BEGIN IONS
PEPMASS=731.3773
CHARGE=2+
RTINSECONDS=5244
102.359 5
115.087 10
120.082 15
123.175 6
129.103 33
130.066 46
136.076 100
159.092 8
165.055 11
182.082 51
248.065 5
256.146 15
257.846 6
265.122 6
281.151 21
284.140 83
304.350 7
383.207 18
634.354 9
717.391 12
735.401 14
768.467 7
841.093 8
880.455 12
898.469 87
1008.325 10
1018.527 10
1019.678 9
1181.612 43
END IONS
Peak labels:
m/z 182.08: y1 +Y
m/z 281.15: y2 +V
m/z 634.35: b5
m/z 735.40: b6 +T
m/z 898.47: b7 +Y
m/z 1181.61: b9 +PW
m/z 717.39: b6-H2O
m/z 880.46: b7-H2O
m/z 256.15: int. PW-CO
m/z 265.12: int. TY
m/z 284.14: int. PW
m/z 383.21: int. PWV
m/z 136.08: immonium Y
m/z 159.09: immonium W
Proposed peptide: KQLTYTYPWVY - confident, 99%
Matched intensity: 72% | Bonds covered: 5 of 10 | Source protein: Deoxyribonuclease-2-alpha (DNASE2, O00115) | Protein positions: 172-182 | Taxon: Homo sapiens | Stretches of unproven order: K1-Y5, P8-W9

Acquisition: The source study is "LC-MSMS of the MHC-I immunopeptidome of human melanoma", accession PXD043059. Sample: Homo sapiens. Conditions of this sample: extract: MHC class I immunoprecipitated peptides. The spectra come from peptides that were not subjected to protease digestion. Mass spectrometer: orbitrap.